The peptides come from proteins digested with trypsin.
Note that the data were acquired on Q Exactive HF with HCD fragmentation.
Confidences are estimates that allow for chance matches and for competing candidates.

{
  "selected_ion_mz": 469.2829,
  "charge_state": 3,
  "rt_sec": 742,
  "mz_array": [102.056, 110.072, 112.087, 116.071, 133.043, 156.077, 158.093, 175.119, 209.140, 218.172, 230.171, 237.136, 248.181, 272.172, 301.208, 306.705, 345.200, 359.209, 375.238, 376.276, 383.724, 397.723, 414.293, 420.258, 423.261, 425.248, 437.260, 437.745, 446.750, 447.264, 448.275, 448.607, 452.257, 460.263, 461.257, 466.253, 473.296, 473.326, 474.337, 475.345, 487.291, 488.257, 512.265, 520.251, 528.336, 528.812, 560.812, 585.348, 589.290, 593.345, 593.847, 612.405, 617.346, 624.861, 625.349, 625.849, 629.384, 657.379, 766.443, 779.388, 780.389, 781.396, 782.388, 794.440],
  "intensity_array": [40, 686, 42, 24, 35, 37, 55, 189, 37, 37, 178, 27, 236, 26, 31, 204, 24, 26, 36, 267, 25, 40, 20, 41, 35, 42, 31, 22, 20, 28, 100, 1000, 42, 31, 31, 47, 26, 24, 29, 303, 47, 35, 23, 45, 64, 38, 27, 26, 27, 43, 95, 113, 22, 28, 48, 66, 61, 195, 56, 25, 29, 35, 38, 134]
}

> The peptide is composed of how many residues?
Peptide length = 8 residues.

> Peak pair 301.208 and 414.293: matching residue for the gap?
Delta = 113.085; match: leucine or isoleucine (L/I) (residue mass 113.084).

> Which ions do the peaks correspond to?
[(102.056, "imm E"), (110.072, "imm H"), (230.171, "cleaved tag"), (301.208, "b1+"), (306.705, "y3++"), (375.238, "y4++"), (376.276, "y1+"), (397.723, "b5++"), (414.293, "b2+"), (466.253, "b6++"), (475.345, "y2+"), (528.336, "b3+"), (612.405, "y3+"), (629.384, "a4+"), (657.379, "b4+"), (766.443, "a5+"), (794.440, "b5+")]

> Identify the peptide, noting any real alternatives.
1) [+229.1629]-ALNEHHVK[+229.1629] - 99%

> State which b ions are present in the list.
b1, b2, b3, b4, b5 and b6.

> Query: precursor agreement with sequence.
+1.8 ppm, based on a calculated m/z of 469.2821.